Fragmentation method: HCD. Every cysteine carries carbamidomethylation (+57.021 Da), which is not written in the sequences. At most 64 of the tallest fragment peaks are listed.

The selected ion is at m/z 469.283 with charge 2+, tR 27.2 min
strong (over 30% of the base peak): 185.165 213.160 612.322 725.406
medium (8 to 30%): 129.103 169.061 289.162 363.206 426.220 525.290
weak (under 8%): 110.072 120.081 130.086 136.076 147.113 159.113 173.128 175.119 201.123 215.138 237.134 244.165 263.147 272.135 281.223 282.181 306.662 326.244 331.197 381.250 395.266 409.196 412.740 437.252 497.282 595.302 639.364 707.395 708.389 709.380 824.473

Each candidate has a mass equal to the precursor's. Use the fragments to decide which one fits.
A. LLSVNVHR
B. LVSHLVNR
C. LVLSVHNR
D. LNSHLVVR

It's C: LVLSVHNR.

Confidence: 99%
Explained peaks: {"y6": 725.406, "a2": 185.165, "y5": 612.322, "b2": 213.160, "y3": 426.220, "y4": 525.290, "y6++": 363.206, "y2": 289.162, "y1": 175.119, "imm(H)": 110.072, "int LS": 201.123, "b3": 326.244, "y7": 824.473, "b4-H2O": 395.266, "y7++": 412.740, "int LS-CO": 173.128, "y6-H2O": 707.395, "y5++": 306.662, "int VH": 237.134, "int LSVH": 437.252, "y3-NH3": 409.196, "y2-NH3": 272.135, "y4++": 263.147}